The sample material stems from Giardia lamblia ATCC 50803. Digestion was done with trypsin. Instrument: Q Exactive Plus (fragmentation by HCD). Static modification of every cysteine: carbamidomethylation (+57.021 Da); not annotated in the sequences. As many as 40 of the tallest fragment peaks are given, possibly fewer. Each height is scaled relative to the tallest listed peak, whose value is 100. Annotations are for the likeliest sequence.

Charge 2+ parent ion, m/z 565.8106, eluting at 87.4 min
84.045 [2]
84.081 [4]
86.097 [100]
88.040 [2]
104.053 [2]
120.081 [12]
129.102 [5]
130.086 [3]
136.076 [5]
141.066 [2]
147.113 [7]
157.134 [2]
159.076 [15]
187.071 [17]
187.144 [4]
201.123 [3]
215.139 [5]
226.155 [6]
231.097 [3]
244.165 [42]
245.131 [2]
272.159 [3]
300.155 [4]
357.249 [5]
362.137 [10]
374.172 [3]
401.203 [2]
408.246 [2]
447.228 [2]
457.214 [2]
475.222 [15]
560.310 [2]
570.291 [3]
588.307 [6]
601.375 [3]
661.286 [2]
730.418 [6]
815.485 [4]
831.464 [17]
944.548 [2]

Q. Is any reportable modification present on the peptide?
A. No reportable modification.

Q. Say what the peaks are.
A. 147.113 is y(1), 244.165 is y(2), 357.249 is y(3), 601.375 is y(5), 730.418 is y(6), 831.464 is y(7), 944.548 is y(8), 187.071 is b(2), 300.155 is b(3), 401.203 is b(4), 661.286 is b(6), 129.102 is y(1)-H2O, 130.086 is y(1)-NH3, 226.155 is y(2)-H2O, 88.040 is a(1), 159.076 is a(2), 272.159 is a(3), 187.144 is int IT-CO, 215.139 is int IT, 231.097 is int TE, 245.131 is int ML, 362.137 is int TEM, 374.172 is int EML, 475.222 is int ITEM, 84.045 is immonium E-H2O, 84.081 is immonium K-NH3, 86.097 is immonium L/I, 104.053 is immonium M

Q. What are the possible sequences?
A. {"DAITEMLIPK": 0.99}